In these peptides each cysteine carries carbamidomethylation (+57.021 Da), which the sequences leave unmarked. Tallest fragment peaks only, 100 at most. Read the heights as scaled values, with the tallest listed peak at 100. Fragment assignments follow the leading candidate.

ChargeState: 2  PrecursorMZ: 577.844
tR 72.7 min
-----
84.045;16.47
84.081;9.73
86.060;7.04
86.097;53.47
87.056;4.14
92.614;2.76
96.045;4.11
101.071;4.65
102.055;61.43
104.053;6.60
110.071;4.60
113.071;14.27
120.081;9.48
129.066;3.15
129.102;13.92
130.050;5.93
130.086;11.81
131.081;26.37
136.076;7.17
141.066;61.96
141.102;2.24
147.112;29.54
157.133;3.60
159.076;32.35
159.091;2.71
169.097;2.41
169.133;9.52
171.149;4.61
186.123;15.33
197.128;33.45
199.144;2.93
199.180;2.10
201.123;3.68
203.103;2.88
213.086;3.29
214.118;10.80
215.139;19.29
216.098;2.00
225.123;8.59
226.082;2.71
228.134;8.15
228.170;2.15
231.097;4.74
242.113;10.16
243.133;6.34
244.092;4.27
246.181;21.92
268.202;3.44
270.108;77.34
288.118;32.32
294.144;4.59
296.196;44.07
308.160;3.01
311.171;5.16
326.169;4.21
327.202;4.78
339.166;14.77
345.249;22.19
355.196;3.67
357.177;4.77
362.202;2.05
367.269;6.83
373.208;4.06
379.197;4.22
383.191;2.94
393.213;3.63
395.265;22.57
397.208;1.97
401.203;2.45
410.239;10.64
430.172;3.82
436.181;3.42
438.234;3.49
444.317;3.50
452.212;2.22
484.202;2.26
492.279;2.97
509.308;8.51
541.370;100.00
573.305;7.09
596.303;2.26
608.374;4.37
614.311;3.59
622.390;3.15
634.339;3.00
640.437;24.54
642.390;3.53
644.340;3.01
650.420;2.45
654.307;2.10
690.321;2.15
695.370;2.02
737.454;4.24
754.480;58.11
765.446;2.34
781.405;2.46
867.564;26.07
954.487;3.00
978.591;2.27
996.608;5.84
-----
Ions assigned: y1 at 147.112, y2 at 246.181, y3 at 345.249, y4 at 444.317, y5 at 541.370, y6 at 640.437, y7 at 754.480, y8 at 867.564, y9 at 996.608, b2 at 159.076, b3 at 288.118, b4 at 401.203, b6 at 614.311, y1-H2O at 129.102, y1-NH3 at 130.086, y2-H2O at 228.170, y7-NH3 at 737.454, y9-H2O at 978.591, b2-H2O at 141.066, b3-H2O at 270.108, b4-H2O at 383.191, b6-H2O at 596.303, a2 at 131.081, a4 at 373.208, internal-VP-CO at 169.133, internal-VV-CO at 171.149, internal-NV-CO at 186.123, internal-VP at 197.128, internal-VV at 199.144, internal-TE-CO at 203.103, internal-TE-H2O at 213.086, internal-NV at 214.118, internal-EI-CO at 215.139, internal-EI-H2O at 225.123, internal-IN at 228.134, internal-TE at 231.097, internal-EI at 243.133, internal-VPV at 296.196, internal-NVP at 311.171, internal-INV at 327.202, internal-EIN-H2O at 339.166, internal-EIN at 357.177, internal-VPVV at 395.265, internal-NVPV at 410.239, imm. E-H2O at 84.045, imm. K-NH3 at 84.081, imm. L/I at 86.097, imm. N at 87.056, imm. E at 102.055
Putative IDs:
1. GTEINVPVVVK (very strong)
Modifications: none | Share of listed intensity explained: 82% | Bonds covered: 9 of 10 | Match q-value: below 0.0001 | Neutral mass: 1153.673 Da | Residues whose order the peaks leave open: G1-T2

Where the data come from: The sample was obtained from Sparus aurata. Sample conditions: material: skin mucus; treatment: hypoxia. Enzyme: trypsin. The peptides were measured on Q Exactive.